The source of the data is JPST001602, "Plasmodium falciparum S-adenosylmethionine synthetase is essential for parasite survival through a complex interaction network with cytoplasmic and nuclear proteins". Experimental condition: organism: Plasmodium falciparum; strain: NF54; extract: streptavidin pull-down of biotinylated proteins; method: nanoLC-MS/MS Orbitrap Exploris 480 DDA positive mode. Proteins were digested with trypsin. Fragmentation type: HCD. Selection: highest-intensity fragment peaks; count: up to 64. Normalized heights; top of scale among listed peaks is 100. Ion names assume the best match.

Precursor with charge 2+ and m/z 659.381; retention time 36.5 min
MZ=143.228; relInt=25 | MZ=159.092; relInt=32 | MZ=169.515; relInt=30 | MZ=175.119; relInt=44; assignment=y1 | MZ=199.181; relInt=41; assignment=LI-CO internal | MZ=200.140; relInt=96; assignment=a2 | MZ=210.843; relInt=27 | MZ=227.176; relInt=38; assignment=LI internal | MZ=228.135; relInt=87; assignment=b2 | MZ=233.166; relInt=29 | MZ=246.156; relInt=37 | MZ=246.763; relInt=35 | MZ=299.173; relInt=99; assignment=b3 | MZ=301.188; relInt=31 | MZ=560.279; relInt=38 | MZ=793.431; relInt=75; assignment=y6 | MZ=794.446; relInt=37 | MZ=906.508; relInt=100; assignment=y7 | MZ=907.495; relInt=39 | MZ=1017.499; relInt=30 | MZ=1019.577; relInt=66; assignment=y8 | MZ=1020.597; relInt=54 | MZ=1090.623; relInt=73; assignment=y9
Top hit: NLALIQTEFIR (prob. 99%)
Backbone bonds with an ion: 5 of 10
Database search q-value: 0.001
Neutral mass: 1316.747 Da